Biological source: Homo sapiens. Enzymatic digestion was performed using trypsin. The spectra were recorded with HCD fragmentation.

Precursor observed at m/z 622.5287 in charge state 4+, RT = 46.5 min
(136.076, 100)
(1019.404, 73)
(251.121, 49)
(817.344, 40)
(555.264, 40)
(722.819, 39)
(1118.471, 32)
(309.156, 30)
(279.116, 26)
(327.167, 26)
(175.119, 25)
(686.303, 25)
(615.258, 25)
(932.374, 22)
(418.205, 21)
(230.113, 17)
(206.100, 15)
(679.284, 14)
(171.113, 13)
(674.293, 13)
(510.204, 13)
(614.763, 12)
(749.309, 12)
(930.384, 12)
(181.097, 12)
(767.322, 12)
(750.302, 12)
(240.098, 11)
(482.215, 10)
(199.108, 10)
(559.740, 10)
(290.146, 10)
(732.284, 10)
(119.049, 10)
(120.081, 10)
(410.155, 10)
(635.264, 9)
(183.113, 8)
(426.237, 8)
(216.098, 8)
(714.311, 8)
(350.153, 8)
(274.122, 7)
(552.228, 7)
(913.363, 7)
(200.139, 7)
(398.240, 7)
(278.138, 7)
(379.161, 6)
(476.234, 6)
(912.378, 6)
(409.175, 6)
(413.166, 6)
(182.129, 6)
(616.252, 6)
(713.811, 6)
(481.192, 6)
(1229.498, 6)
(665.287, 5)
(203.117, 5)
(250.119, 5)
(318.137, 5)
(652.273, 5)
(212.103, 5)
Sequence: MFMAATNYLPTQVSDMMHQDR
Reliability: 0.99
PTMs: none
Chemical formula: C105H163N29O33S4
Mass error: +0.2 ppm
Backbone bonds with an ion: 17 of 20
From protein: WD repeat domain phosphoinositide-interacting protein 1 (WIPI1, Q5MNZ9)
Neutral mass: 2486.086 Da
Residues whose order the peaks leave open: M1-F2, T6-N7, T11-Q12
Fragment assignments: 120.081 = immonium F, 136.076 = immonium Y, 171.113 = int PT-CO, 175.119 = y1, 181.097 = int PT-H2O, 199.108 = int PT, 212.103 = int TQ-H2O, 216.098 = int TN, 230.113 = int TQ, 251.121 = a2, 274.122 = int MAA, 278.138 = y4^2, 279.116 = b2, 290.146 = y2, 309.156 = int PTQ-H2O, 327.167 = int PTQ, 350.153 = int FMA, 379.161 = int TNY, 409.175 = y6^2, 410.155 = b3, 418.205 = y3, 426.237 = int PTQV, 481.192 = b4, 482.215 = y12^3, 510.204 = y8^2, 552.228 = b5, 555.264 = y4, 559.740 = y9^2, 614.763 = y10-H2O^2, 615.258 = y10-NH3^2, 635.264 = b6-H2O, 665.287 = y11-H2O^2, 674.293 = y11^2, 686.303 = y5, 713.811 = y12-H2O^2, 714.311 = y12-NH3^2, 722.819 = y12^2, 749.309 = b7-H2O, 767.322 = b7, 817.344 = y6, 912.378 = b8-H2O, 913.363 = b8-NH3, 930.384 = b8, 932.374 = y7, 1019.404 = y8, 1118.471 = y9, 1229.498 = y10-NH3